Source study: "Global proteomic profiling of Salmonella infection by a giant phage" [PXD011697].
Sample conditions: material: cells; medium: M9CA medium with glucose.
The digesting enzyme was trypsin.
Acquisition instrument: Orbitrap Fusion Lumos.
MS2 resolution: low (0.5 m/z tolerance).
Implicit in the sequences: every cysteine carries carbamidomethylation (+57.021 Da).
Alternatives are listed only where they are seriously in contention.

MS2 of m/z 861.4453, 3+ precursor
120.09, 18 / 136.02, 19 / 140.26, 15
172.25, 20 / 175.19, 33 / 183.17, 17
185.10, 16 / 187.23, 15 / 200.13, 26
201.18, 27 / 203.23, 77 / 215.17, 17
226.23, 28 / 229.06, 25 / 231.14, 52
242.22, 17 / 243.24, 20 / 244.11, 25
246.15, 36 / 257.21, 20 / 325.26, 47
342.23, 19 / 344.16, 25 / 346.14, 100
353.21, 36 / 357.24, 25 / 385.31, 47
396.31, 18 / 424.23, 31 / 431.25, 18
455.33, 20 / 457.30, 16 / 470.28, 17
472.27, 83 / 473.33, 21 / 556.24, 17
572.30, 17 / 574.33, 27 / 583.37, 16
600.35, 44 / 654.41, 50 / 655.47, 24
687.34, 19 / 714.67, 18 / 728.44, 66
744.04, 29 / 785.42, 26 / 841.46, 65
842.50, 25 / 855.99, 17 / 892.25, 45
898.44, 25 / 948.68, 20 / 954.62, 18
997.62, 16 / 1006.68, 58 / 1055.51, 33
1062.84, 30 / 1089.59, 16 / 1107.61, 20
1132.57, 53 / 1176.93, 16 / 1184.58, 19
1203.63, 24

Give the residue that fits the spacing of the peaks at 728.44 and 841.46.
A residue mass of 113.08, that of leucine or isoleucine (L/I), matches the observed gap of 113.02.

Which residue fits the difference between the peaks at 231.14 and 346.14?
Observed difference: 115.00. Matching residue: aspartate (D). Residue mass: 115.03.

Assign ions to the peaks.
y1+ 175.19
y2+ 246.15
y4+ 472.27
y5+ 600.35
y6+ 728.44
y7+ 841.46
y8+ 954.62
y9+ 1055.51
y10+ 1184.58
y15++ 892.25
y16++ 948.68
y18++ 1062.84
y20++ 1176.93
b2+ 231.14
b3+ 346.14
b5+ 574.33
b6+ 687.34
y3-H2O+ 357.24
b5-H2O+ 556.24
a2+ 203.23
a4+ 431.25
y4+ isotope 473.33
y7+ isotope 842.50

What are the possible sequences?
TEDIDLINEINKETILQQPEAR
Chance of being right: 0.99

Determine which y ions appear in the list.
y1, y2, y4, y5, y6, y7, y8, y9, y10, y15, y16, y18 and y20.